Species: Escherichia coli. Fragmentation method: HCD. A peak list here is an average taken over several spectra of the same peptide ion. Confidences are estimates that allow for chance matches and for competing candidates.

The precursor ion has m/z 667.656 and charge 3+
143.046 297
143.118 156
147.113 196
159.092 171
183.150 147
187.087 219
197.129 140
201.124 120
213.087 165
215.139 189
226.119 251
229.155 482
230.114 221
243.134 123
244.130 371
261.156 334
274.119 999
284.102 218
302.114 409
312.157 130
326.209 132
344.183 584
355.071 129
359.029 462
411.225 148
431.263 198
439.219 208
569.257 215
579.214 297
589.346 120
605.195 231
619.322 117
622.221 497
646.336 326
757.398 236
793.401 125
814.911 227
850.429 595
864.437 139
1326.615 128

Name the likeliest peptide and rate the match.
#1 DWADYLFRDGSMIGLNK (0.99)

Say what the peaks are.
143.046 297 ?
143.118 156 ?
147.113 196 y1+
159.092 171 W immonium
183.150 147 ?
187.087 219 ?
197.129 140 ?
201.124 120 ?
213.087 165 ?
215.139 189 ?
226.119 251 ?
229.155 482 ?
230.114 221 ?
243.134 123 ?
244.130 371 y2-NH3+
261.156 334 y2+
274.119 999 a2+
284.102 218 b2-H2O+
302.114 409 b2+
312.157 130 ?
326.209 132 ?
344.183 584 ?
355.071 129 ?
359.029 462 ?
411.225 148 ?
431.263 198 y4+
439.219 208 ?
569.257 215 ?
579.214 297 ?
589.346 120 ?
605.195 231 ?
619.322 117 y11++
622.221 497 ?
646.336 326 ?
757.398 236 y13++
793.401 125 ?
814.911 227 y14++
850.429 595 y15++
864.437 139 ?
1326.615 128 ?

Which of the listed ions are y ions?
y1, y2, y4, y11, y13, y14 and y15.

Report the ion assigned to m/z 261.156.
The signal at m/z 261.156 corresponds to y2+, namely the last 2 residues (NK), charge 1+.

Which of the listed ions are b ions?
b2.